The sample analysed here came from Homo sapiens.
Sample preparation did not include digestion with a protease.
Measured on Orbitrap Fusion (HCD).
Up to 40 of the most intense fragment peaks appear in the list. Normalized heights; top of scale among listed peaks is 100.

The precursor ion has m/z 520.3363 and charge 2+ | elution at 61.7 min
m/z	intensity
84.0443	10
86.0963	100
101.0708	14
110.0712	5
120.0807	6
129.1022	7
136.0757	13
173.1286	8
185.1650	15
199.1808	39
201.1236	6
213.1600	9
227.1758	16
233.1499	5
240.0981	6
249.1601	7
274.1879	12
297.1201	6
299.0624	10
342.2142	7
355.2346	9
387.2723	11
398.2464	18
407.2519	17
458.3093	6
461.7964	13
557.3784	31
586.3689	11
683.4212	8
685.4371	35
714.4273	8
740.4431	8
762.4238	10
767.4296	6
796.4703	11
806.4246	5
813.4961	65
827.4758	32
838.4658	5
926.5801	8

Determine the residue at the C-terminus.
Valine, i.e. V.

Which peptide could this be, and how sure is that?
IIQQGLIRV, 85% / LLQLNAIRV, 10%
More than one peptide fits the precursor and some of the fragments.

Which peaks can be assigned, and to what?
- y2, 274.19
- y3, 387.27
- y5, 557.38
- y6, 685.44
- y7, 813.50
- y7^2, 407.25
- y8, 926.58
- b2, 227.18
- b3, 355.23
- b8^2, 461.80
- y7-NH3, 796.47
- a2, 199.18
- imm Q-NH3, 84.04
- imm L/I, 86.10
- imm Q, 101.07

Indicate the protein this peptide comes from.
Transcriptional repressor p66-alpha (GATAD2A, Q86YP4), residues 286 to 294.

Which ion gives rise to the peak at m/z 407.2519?
m/z: 407.2519 | Ion: y7^2 | Description: the last 7 residues (QQGLIRV), charge 2+

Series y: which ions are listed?
y2, y3, y5, y6, y7 and y8.